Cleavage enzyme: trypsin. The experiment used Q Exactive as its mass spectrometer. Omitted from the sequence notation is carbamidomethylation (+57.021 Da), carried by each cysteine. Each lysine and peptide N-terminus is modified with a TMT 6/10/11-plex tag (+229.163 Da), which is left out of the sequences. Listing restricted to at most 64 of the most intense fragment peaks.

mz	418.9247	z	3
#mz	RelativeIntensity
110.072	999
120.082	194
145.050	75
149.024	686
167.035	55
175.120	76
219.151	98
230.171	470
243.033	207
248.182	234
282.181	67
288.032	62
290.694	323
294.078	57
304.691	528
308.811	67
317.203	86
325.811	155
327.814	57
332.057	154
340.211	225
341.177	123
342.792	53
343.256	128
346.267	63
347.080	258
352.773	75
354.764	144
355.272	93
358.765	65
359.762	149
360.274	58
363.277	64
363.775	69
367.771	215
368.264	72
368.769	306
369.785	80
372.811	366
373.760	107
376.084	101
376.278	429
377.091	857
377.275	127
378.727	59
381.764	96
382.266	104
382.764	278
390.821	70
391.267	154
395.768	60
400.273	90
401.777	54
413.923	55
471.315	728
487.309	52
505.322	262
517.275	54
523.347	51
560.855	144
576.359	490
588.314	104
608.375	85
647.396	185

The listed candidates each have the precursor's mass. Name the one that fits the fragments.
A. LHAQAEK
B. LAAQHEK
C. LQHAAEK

Answer: C, LQHAAEK. Matched b and y ions per candidate: 5 for A, 3 for B and 9 for C.

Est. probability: 99%
Explained peaks:
| m/z | ion |
|---|---|
| 110.072 | imm H |
| 230.171 | tag ion |
| 304.691 | b3++ |
| 340.211 | b4++ |
| 343.256 | b1 |
| 376.278 | y1 |
| 471.315 | b2 |
| 487.309 | y2-H2O |
| 505.322 | y2 |
| 576.359 | y3 |
| 608.375 | b3 |
| 647.396 | y4 |